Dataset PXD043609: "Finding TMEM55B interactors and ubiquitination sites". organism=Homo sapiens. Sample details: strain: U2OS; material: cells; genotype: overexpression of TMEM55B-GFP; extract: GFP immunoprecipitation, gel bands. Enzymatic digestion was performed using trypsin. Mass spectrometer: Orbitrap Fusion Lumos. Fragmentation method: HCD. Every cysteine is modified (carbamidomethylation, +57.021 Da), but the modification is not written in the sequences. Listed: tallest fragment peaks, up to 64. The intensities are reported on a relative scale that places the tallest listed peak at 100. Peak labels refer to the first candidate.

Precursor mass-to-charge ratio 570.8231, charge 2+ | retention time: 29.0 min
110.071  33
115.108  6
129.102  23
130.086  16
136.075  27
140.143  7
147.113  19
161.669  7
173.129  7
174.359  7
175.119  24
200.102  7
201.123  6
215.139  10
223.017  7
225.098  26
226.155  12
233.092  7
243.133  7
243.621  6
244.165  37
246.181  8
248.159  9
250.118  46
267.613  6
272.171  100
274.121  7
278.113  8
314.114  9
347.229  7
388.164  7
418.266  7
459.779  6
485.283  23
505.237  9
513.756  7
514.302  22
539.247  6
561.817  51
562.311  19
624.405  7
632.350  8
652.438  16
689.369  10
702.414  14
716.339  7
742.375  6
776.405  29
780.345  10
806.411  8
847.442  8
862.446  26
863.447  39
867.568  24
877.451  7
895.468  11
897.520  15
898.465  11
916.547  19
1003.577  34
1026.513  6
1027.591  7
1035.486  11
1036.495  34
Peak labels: 147.11 [y1 +K]; 246.18 [y2 +V]; 418.27 [y4 +TA]; 916.55 [y9]; 1003.58 [y10 +S]; 225.10 [b2 +HS]; 895.47 [b9]; 129.10 [y1-H2O]; 130.09 [y1-NH3]; 806.41 [b8-H2O]; 877.45 [b9-H2O]; 561.82 [precursor-H2O 2+]; 562.31 [precursor-NH3 2+]; 110.07 [Imm-H]
Leading candidate: HSLNSLATAVK
Match probability: 0.99
Other candidates: nothing close
Modified residues: none
Elemental formula: C49H85N15O16
Mass error: +1.6 ppm
Share of listed intensity explained: 27%
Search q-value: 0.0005
From protein: Lysine-specific demethylase 5B (KDM5B, Q9UGL1)
Protein's organism: Homo sapiens
Neutral mass: 1139.632 Da